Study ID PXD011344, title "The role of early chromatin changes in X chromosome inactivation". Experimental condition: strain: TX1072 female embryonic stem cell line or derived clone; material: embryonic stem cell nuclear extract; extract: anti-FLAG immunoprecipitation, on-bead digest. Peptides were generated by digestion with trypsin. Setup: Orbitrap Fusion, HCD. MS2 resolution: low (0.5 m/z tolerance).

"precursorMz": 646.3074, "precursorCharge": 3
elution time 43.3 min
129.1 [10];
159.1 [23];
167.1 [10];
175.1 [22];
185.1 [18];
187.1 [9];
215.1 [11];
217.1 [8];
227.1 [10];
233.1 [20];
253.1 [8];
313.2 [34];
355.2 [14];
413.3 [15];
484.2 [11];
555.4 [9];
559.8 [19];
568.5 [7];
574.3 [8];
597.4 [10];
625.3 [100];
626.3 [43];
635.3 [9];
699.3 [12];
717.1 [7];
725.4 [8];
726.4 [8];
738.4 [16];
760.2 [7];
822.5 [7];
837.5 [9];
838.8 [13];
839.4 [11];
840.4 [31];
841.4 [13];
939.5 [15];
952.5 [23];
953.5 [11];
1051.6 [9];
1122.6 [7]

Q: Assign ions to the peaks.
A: 175.1 = y1 +R, 413.3 = y3 +HT, 625.3 = y5 +PD, 313.2 = y5^2, 738.4 = y6 +I, 837.5 = y7 +V, 952.5 = y8 +D, 1051.6 = y9 +V, 1122.6 = y10 +A, 597.4 = y11^2 +A, 838.8 = y15^2, 559.8 = y15^3, 717.1 = y13-H2O^2, 822.5 = b15-H2O^2, 233.1 = a2, 484.2 = b9-H2O^2 or y13^3, 626.3 = y5 iso1, 953.5 = y8 iso1

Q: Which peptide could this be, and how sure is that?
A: EMPEQEAAVDVIPDHTR
ID confidence: high
Other candidates: none in contention

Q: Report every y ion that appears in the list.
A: y1, y3, y5, y6, y7, y8, y9, y10, y11 and y15.

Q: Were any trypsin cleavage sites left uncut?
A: Zero missed sites.